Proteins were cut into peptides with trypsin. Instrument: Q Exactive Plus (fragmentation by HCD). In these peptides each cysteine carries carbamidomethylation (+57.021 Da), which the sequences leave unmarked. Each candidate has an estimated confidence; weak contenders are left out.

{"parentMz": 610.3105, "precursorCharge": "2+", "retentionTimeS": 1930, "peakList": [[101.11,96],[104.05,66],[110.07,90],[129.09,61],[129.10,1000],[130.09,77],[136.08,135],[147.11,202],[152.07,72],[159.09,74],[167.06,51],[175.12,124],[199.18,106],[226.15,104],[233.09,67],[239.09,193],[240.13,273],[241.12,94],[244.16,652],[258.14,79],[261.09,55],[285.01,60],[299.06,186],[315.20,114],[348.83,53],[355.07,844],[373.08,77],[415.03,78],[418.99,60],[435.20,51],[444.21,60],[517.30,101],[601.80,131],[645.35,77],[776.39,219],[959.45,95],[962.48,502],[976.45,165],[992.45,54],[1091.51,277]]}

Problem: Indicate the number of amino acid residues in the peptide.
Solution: 10 residues in total.

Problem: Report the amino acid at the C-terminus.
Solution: Lysine, symbol K.

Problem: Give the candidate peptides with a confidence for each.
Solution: KEWMQTTAPK
Posterior probability: 0.99

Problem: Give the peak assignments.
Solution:
y1-H2O 129.10
y2 244.16
y8 962.48
y9 1091.51
b2-H2O 240.13
y7 776.39
y1 147.11
b8 976.45
parent-NH3(2+) 601.80
y3 315.20
y2-H2O 226.15
y5 517.30
a1 101.11
b2-NH3 241.12
b2 258.14
y1-NH3 130.09
y6 645.35
Imm-W 159.09
Imm-M 104.05

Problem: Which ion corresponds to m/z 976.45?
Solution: At m/z 976.45: b8, corresponding to the first 8 residues (KEWMQTTA), charge 1+.